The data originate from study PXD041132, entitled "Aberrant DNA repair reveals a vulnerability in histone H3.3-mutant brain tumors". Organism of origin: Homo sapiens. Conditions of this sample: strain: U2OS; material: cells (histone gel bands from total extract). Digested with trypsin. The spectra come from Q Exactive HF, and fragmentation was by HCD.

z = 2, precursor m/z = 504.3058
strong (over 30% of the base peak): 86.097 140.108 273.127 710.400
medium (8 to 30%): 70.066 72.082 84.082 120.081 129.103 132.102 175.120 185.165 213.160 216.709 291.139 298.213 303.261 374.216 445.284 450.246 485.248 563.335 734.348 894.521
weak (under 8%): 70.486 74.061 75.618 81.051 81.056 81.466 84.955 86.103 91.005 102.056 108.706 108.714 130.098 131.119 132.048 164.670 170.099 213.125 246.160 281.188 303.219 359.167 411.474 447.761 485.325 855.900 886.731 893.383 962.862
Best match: LK(+56.03)FLGFAR [fairly high, 90%]
Molecular formula: C50H78N12O10
Calculated mass: 1006.5964 Da
Share of listed intensity explained: 47%
Bonds covered: 6 of 7
From protein: Ganglioside-induced differentiation-associated protein 1 (GDAP1, Q8TB36)
Protein positions: 258-265
Organism: Homo sapiens
Order not shown by the fragments: G5-F6
Identified fragments:
ion	m/z
immonium L/I	86.10
y6	710.40
y5	563.34
b2	298.21
y4	450.25
y1	175.12
immonium F	120.08
y7	894.52
b3	445.28
b2-NH3	281.19
y7²⁺	447.76
y2	246.16